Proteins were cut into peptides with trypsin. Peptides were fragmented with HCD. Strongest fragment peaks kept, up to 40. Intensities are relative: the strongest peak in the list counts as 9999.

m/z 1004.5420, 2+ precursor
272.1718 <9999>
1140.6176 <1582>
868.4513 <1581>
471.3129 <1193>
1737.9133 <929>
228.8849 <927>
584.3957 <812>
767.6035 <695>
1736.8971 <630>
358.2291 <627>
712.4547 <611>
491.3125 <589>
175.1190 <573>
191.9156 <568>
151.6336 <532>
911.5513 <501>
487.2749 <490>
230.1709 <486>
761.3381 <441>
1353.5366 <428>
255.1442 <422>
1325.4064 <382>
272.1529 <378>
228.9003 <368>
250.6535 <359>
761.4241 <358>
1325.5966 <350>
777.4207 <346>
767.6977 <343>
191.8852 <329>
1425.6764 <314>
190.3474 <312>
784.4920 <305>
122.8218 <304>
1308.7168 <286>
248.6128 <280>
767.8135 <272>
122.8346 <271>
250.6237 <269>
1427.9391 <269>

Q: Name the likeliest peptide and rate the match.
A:
1. (+229.16)-QLIQAQGGDPAVVDDPR | 0.99

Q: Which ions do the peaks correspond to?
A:
175.1190: y1
230.1709: cleaved tag
255.1442: y2-NH3
272.1718: y2
358.2291: b1
471.3129: b2
584.3957: b3
712.4547: b4
868.4513: y8
911.5513: b6
1140.6176: b9
1308.7168: b11
1736.8971: b15
1737.9133: b15+i

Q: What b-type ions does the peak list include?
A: b1, b2, b3, b4, b6, b9, b11 and b15.

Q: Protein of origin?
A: Pyrimidine-nucleoside phosphorylase (E6L36_03770, A0A508YXC0), residues 311 to 327; the same sequence is also encoded elsewhere (other genes: 2).

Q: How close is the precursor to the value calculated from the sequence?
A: By calculation the m/z is 1004.5367, which means an error of +5.3 ppm.